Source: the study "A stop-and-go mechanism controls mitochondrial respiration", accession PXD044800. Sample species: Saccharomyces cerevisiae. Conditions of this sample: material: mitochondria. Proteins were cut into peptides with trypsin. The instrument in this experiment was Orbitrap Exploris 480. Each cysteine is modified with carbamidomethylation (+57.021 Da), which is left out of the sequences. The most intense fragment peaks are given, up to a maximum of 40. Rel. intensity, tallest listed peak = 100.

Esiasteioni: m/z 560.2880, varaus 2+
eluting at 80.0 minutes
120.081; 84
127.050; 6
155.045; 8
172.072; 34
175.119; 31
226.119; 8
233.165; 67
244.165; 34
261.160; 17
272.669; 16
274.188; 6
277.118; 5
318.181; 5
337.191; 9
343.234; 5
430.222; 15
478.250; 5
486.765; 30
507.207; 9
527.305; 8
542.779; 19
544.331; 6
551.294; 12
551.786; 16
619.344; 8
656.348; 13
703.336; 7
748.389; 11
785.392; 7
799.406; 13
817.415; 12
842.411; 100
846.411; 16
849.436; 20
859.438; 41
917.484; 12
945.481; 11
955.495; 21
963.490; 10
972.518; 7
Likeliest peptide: GNVTEFEVPK
Conf.: 99%
Lower-ranked matches: none found
Modified residues: none
Elemental formula: C50H78N12O17
Mass error: +0.6 ppm
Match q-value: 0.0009
Taxon: Saccharomyces cerevisiae
Neutral mass: 1118.561 Da
Residues whose order the peaks leave open: G1-N2, F6-E7, P9-K10
Fragment ions: 120.081: F immonium | 155.045: b2-NH3 | 172.072: b2 | 244.165: y2 | 343.234: y3 | 507.207: internal-TEFE | 619.344: y5 | 748.389: y6 | 849.436: y7